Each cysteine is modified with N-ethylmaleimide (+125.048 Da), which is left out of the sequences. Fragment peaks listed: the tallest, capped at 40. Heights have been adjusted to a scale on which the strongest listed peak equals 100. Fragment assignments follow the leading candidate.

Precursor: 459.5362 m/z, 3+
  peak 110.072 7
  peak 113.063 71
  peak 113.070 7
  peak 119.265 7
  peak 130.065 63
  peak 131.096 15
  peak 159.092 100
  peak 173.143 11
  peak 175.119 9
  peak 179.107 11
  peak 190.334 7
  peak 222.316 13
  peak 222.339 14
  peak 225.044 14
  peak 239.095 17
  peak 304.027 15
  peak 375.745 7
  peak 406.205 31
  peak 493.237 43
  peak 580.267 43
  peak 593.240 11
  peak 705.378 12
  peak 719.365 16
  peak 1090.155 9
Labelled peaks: 175.119 is y(1) +R, 406.205 is y(4) +SSG, 493.237 is y(5) +S, 580.267 is y(6) +S, 593.240 is b(7)-H2O, 110.072 is imm(H), 159.092 is imm(W)
Top hit: QHGSGSGWSSSSGR
Confidence: fairly confident
Runners-up: none in contention
Modifications: none
Monoisotopic mass: 1375.5865 Da
Precursor error: +0.2 ppm
Bonds covered: 4 of 13
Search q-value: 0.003
Observed mass: 1375.587 Da
Cleavage: one end was not made by the enzyme
Order taken from the database: Q1-W8, S11-G13

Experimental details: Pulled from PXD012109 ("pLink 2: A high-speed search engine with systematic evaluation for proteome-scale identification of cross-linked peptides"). Organism of origin: Escherichia coli. Benchmarking study for the cross-linked peptide search engine pLink 2 using 15N metabolically labeled datasets. This run belongs to the E. coli disulfide (SS) dataset: periplasmic proteins from unlabeled and 15N-labeled E. coli cells mixed 1:1, used to evaluate identification precision of native disulfide cross-links. Conditions of this sample: material: periplasmic proteins; medium: M9 medium; mixed: unlabeled and 15N-labeled cells; fraction: 7. Peptides were produced with trypsin as the protease. These are HCD spectra acquired on Q Exactive.